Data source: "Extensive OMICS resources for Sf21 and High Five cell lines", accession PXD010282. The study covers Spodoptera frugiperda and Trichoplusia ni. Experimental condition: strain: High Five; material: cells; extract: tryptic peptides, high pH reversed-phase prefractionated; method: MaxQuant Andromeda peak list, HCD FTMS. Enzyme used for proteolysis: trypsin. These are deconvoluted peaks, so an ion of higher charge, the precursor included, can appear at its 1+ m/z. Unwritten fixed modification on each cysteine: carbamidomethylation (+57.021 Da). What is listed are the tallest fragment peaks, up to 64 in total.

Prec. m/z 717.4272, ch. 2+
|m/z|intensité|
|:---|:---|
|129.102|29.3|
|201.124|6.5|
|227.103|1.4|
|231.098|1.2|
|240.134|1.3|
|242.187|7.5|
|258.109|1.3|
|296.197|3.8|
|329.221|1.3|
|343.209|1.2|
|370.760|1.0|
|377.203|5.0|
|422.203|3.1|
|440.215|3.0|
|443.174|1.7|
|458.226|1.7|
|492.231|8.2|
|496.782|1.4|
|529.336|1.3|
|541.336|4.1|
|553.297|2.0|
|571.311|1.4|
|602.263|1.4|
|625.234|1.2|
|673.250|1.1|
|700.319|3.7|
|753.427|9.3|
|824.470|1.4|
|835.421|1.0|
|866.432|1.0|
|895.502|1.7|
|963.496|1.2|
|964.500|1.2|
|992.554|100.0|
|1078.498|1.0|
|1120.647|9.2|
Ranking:
* ISLKPAAPLAEAPR (prob. 99%)
PTMs: none
Elemental formula: C65H112N18O18
Explained intensity: 65%
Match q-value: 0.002
Observed mass: 1432.840 Da
Order taken from the database: I1-S2, P8-E11, A12-R14
Peak annotations: y3 +APR 343.209 | y7 753.427 | y8 +A 824.470 | y9 +A 895.502 | y10 +P 992.554 | y10++ 496.782 | y11 +K 1120.647 | b2 +IS 201.124 | b3-H2O 296.197 | int(PAA) 240.134 | int(LK) 242.187 | int(SLK) 329.221